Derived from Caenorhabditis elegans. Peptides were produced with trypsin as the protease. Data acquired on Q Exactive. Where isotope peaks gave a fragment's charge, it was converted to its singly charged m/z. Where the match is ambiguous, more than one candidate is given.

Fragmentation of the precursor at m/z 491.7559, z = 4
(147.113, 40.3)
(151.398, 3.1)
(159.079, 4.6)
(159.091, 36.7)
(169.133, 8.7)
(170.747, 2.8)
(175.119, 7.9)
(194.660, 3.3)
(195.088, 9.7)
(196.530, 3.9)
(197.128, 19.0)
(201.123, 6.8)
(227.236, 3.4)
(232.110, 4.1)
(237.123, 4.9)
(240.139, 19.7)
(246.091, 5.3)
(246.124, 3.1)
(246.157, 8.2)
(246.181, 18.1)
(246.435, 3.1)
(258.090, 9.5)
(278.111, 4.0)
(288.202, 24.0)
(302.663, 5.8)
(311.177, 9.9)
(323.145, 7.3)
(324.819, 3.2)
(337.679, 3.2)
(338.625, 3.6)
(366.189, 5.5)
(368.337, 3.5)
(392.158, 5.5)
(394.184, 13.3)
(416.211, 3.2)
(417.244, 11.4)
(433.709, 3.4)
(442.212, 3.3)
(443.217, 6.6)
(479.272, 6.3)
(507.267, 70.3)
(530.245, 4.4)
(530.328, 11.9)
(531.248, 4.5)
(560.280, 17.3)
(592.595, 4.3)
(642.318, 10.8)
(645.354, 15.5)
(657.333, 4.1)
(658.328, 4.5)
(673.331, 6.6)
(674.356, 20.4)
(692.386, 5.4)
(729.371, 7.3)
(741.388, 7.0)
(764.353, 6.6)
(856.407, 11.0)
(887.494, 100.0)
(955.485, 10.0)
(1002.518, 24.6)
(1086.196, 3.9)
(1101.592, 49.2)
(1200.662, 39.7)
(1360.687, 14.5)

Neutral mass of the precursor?
The expression (m/z − 1.00728) × 4 evaluates to 1962.994 Da.

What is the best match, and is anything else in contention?
AGGHALPC(+57.02)VVDVRDEAAVK [confident]

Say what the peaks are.
y8 887.494
b6 507.267
y10 1101.592
y1 147.113
y11 1200.662
y9 1002.518
y2 246.181
y12 1360.687
b5 394.184
int(GH) 195.088
int(PC(+57.02)) 258.090
y13^2 729.371
b4 323.145
b8 764.353
a6 479.272
b7^2 302.663
a5 366.189
b13-17^2 658.328
int(ALPC(+57.02)) 442.212

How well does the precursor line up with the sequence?
m/z calculated: 491.7559. Resulting error: 0.0 ppm.

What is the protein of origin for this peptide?
Hydroxysteroid dehydrogenase-like protein 2 (dhs-18, Q18639), residues 67 to 85.

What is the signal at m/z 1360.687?
m/z 1360.687 represents y12, namely the last 12 residues (CVVDVRDEAAVK), charge 1+.

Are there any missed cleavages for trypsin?
Yes; the enzyme missed 1, after R13.